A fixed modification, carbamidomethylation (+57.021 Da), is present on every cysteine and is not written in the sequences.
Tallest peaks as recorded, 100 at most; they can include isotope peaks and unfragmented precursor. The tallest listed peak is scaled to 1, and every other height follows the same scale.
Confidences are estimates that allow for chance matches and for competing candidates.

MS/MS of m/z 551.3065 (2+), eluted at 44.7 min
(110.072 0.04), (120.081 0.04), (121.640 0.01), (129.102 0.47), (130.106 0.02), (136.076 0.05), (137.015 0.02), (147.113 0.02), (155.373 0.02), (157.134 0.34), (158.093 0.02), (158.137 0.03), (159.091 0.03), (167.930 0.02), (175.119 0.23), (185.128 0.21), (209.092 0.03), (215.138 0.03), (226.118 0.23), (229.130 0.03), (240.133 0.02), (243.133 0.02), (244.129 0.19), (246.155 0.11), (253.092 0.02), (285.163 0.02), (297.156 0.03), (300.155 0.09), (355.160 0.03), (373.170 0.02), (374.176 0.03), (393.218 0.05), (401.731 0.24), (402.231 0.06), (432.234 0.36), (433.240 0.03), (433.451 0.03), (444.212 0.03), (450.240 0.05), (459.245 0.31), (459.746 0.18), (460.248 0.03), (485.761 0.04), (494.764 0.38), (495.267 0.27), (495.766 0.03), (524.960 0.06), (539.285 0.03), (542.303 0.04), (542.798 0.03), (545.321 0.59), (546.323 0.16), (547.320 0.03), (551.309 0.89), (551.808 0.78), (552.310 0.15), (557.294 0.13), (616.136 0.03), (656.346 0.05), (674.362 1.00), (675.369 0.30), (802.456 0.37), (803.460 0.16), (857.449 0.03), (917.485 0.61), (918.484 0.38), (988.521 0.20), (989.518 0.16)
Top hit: LADKELWAR (confident)
Elemental formula: C50H80N14O14
Calculated mass: 1100.5978 Da
Error: +0.5 ppm
Intensity explained: 88%
Bonds covered: 8 of 8
Measured neutral mass: 1100.598 Da
Assigned peaks: 175.119 -> y1; 246.155 -> y2; 432.234 -> y3; 545.321 -> y4; 674.362 -> y5; 802.456 -> y6; 401.731 -> y6^2; 917.485 -> y7; 459.245 -> y7^2; 988.521 -> y8; 494.764 -> y8^2; 185.128 -> b2; 300.155 -> b3; 557.294 -> b5; 158.093 -> y1-17; 229.130 -> y2-17; 656.346 -> y5-18; 393.218 -> y6-17^2; 450.240 -> y7-18^2; 485.761 -> y8-18^2; 539.285 -> b5-18; 157.134 -> a2; 542.303 -> p-18^2; 551.309 -> p^2; 215.138 -> int EL-28; 243.133 -> int EL; 244.129 -> int DK; 355.160 -> int DKE-18; 373.170 -> int DKE; 444.212 -> int ADKE; 159.091 -> imm(W); 158.137 -> a2+i; 402.231 -> y6^2+i; 433.240 -> y3+i; 459.746 -> y7^2+i; 460.248 -> y7^2+2i; 495.267 -> y8^2+i; 495.766 -> y8^2+2i; 546.323 -> y4+i; 551.808 -> p^2+i; 552.310 -> p^2+2i; 675.369 -> y5+i; 803.460 -> y6+i; 918.484 -> y7+i; 989.518 -> y8+i

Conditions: Organism of origin: Homo sapiens. The peptide ions were fragmented by HCD.